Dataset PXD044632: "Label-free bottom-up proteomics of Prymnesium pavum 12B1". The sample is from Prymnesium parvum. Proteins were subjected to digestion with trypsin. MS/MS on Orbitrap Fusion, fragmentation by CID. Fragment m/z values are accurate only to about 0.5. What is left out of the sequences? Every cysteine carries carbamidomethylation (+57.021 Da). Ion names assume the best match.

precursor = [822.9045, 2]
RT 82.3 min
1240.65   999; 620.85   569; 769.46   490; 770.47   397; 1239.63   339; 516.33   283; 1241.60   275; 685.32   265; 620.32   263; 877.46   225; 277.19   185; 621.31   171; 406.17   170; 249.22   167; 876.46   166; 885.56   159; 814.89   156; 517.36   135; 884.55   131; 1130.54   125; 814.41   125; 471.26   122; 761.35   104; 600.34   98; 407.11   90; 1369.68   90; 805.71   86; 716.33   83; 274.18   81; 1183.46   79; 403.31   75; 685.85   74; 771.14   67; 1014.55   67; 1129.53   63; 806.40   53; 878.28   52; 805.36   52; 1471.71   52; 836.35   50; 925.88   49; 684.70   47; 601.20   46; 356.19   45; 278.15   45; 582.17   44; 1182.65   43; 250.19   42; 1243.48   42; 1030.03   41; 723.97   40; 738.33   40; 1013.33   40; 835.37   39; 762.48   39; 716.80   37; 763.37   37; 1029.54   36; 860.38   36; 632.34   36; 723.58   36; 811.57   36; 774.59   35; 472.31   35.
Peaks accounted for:
ion	m/z
a2	249.22
y2	274.18
b2	277.19
y3	403.31
b3	406.17
y4	516.33
y11++	620.32
b5	632.34
y12++	685.32
b6	761.35
b6 isotope	762.48
y7	769.46
prec-NH3++	814.89
b7	876.46
y8	884.55
b10	1129.53
y11	1239.63
Matches: {"LYEPEEDPGVLEVR": "99%"}
Modified residues: none
Formula: C73H113N17O26
Calculated mass: 1643.8043 Da
Bonds covered: 8 of 13
Protein: Transaldolase (AB1Y20_023295, A0AB34JFS8)
Order not fixed by the main ion series: L1-Y2, P4-E5, P8-V10, V13-R14